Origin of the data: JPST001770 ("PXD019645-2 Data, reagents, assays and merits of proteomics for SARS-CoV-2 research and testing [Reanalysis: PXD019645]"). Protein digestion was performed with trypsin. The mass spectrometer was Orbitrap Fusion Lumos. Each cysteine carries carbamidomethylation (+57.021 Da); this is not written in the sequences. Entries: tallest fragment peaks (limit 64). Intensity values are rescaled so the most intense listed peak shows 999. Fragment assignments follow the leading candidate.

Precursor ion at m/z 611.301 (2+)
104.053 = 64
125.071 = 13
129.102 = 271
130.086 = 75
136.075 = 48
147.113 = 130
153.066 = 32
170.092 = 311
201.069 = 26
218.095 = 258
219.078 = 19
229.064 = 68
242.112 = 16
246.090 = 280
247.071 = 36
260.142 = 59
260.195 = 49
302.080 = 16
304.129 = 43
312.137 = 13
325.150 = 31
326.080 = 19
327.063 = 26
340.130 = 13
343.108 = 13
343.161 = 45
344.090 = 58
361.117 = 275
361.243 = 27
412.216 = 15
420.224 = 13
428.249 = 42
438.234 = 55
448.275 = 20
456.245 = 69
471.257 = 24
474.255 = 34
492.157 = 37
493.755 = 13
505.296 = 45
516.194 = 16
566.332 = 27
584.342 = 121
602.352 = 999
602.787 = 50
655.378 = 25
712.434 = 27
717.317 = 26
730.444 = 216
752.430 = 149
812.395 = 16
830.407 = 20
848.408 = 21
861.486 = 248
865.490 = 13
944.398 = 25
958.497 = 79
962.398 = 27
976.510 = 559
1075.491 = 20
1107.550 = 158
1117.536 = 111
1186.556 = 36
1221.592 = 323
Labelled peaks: immonium M at 104.053, y1-H2O+ at 129.102, y1-NH3+ at 130.086, y1+ at 147.113, a2+ at 218.095, b2-NH3+ at 229.064, int. PGS at 242.112, b2+ at 246.090, int. MK at 260.142, y2+ at 260.195, b3-H2O+ at 343.108, int. PGST at 343.161, b3-NH3+ at 344.090, b3+ at 361.117, y3+ at 361.243, y4+ at 448.275, int. PGSTL at 456.245, b4+ at 492.157, y5+ at 505.296, y6-H2O+ at 584.342, y6+ at 602.352, prec-NH3++ at 602.787, y7-H2O+ at 712.434, y7+ at 730.444, y8+ at 861.486, b9-H2O+ at 944.398, y9-H2O+ at 958.497, b9+ at 962.398, y9+ at 976.510, b10+ at 1075.491, y10+ at 1107.550, prec+ at 1221.592
Matches:
* NMDMKPGSTLK | firm, 99%
Mods: none
Calculated monoisotopic mass: 1220.5893 Da
Cleavages seen: 10 of 10
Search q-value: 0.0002
Precursor neutral mass: 1220.587 Da
Order taken from the database: none